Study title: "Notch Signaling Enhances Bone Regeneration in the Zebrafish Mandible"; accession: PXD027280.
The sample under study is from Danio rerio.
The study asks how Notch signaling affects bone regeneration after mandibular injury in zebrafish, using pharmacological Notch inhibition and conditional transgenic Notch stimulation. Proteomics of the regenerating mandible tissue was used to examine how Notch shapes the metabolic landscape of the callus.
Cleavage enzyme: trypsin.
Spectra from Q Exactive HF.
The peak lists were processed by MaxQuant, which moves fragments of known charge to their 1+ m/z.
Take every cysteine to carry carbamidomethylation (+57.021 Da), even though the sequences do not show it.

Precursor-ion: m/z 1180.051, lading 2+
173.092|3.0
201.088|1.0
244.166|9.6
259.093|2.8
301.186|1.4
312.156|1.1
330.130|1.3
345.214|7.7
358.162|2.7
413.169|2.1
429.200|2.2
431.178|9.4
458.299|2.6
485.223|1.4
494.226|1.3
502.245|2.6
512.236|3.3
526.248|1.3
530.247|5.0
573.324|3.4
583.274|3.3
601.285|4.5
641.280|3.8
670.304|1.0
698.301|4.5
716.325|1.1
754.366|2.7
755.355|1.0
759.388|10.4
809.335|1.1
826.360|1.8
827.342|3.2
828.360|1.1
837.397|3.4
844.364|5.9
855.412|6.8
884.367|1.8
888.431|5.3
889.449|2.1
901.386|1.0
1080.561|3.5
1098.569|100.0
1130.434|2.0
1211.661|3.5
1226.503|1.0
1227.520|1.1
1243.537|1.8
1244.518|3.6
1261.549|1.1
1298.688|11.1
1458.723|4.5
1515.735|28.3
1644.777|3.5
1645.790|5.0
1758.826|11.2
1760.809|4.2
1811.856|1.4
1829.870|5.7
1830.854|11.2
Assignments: {"y(2) +PK": 244.166, "y(3) +T": 345.214, "y(4) +I": 458.299, "y(5) +D": 573.324, "y(7) +GE": 759.388, "y(8) +E": 888.431, "y(10) +PI": 1098.569, "y(11) +I": 1211.661, "y(12) +S": 1298.688, "y(13) +C": 1458.723, "y(14) +G": 1515.735, "y(15) +E": 1644.777, "y(16) +N": 1758.826, "y(17) +A": 1829.870, "b(2) +TA": 173.092, "b(4) +EE": 431.178, "b(5) +V": 530.247, "b(6) +A": 601.285, "b(8) +NE": 844.364, "b(9) +G": 901.386, "b(12) +CSI": 1261.549, "y(10)-H2O": 1080.561, "y(17)-H2O": 1811.856, "b(4)-H2O": 413.169, "b(5)-H2O": 512.236, "b(6)-H2O": 583.274, "b(7)-NH3": 698.301, "b(8)-H2O": 826.360, "b(8)-NH3": 827.342, "b(9)-NH3": 884.367, "b(11)-H2O": 1130.434, "b(12)-H2O": 1243.537, "b(12)-NH3": 1244.518, "internal-AE": 201.088, "internal-EE": 259.093, "internal-AEE": 330.130, "internal-EEV": 358.162, "internal-AEEV": 429.200, "internal-PIEGE": 526.248, "internal-PIEGED": 641.280, "y(15) 13C": 1645.790}
Best hit: TAEEVANEGCSIPIEGEDITPK 99%
Elemental formula: C98H159N25O40S | Monoisotopic mass: 2358.0897 Da | Matched intensity: 86% | Backbone bonds with an ion: 16 of 21 | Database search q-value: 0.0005 | Protein match: peptidylprolyl isomerase (fkbp4, F8W2D1) | Protein positions: 2-23 | Neutral mass: 2358.087 Da | Order not shown by the fragments: T1-A2, P13-I14, G16-E17, P21-K22